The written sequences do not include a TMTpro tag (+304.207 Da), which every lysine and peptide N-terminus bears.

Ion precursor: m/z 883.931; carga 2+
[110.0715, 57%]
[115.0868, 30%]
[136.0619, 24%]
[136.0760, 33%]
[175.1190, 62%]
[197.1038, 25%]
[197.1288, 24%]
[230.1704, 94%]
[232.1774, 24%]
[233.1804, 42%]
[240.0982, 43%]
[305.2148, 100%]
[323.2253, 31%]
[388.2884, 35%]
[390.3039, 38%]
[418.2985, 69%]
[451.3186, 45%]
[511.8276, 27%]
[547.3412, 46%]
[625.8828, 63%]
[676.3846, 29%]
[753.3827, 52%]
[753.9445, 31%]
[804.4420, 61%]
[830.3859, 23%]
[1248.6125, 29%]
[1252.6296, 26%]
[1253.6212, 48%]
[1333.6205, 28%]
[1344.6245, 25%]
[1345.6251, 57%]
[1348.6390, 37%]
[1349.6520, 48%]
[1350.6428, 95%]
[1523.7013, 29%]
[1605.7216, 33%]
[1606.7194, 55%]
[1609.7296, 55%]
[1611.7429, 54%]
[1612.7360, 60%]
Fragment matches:
  305.2148 cleaved tag
  390.3039 a1
  418.2985 b1
  547.3412 b2
  676.3846 b3
  753.3827 b10^2
  804.4420 b4
Possible peptides:
* LEEQLGRMEN[+0.9840]GDA	about even, 55%

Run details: The sample comes from Homo sapiens. Experimental condition: strain: LNCaP; material: nuclear lysate. Digestion of the proteins employed trypsin. The mass spectrometer used was Orbitrap Exploris 480, with HCD as the fragmentation method.